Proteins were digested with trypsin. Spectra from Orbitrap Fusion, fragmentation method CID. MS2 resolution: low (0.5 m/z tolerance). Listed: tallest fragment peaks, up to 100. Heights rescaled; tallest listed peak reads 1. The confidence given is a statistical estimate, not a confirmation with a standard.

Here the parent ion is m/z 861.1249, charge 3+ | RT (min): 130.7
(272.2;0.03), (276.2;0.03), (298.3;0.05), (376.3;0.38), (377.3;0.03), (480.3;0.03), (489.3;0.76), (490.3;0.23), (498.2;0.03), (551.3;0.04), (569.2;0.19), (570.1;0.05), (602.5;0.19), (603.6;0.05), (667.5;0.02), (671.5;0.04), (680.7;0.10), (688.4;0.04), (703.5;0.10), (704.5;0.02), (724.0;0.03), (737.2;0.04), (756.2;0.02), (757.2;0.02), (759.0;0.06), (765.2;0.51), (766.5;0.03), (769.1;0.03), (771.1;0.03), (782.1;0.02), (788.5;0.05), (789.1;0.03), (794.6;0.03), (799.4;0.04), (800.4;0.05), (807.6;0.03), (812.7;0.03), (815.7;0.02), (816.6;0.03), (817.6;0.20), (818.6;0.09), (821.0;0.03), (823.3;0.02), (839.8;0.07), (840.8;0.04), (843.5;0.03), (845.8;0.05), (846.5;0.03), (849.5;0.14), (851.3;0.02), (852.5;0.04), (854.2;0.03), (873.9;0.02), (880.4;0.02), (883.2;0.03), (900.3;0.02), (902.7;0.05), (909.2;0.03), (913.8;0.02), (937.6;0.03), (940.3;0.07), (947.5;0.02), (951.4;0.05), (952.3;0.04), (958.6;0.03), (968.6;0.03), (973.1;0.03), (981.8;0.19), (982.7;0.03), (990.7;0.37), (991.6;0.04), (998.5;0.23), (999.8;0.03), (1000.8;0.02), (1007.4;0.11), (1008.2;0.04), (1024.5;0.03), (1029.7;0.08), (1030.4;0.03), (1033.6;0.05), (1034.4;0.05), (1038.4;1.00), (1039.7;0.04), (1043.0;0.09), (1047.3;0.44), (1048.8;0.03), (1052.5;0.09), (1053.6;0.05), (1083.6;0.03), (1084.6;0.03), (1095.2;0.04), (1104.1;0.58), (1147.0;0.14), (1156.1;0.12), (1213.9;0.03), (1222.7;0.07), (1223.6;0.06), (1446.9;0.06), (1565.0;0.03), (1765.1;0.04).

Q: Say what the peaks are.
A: 376.3 (y1+) | 489.3 (y2+) | 602.5 (y3+) | 703.5 (y4+) | 817.6 (y5+) | 680.7 (y10++) | 737.2 (y11++) | 909.2 (y15++) | 958.6 (y16++) | 1007.4 (y17++) | 1043.0 (y18++) | 1156.1 (y20++) | 272.2 (b3+) | 498.2 (b5+) | 569.2 (b6+) | 880.4 (b9+) | 951.4 (b10+) | 1052.5 (b11+) | 1222.7 (b13+) | 990.7 (b20++) | 1047.3 (b21++) | 480.3 (b5-H2O+) | 551.3 (b6-H2O+) | 981.8 (b20-H2O++) | 765.2 (y12++ or b8+) | 998.5 (y17-NH3++ or y17-H2O++) | 1038.4 (b21-H2O++ or b21-NH3++) | 1147.0 (y20-NH3++ or y20-H2O++) | 377.3 (y1+ iso1) | 490.3 (y2+ iso1) | 570.1 (b6+ iso1) | 603.6 (y3+ iso1) | 704.5 (y4+ iso1) | 818.6 (y5+ iso1) | 1053.6 (b11+ iso1) | 1223.6 (b13+ iso1)

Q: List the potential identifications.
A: EAAPEAPVDATGLNEADINTLIK[TMT6plex] (99%)

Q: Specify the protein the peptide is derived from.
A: Nascent polypeptide-associated complex subunit alpha (PAPYR_5623, A0ABQ8UHE0), residues 162 to 184.

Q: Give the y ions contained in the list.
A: y1, y2, y3, y4, y5, y10, y11, y15, y16, y17, y18 and y20.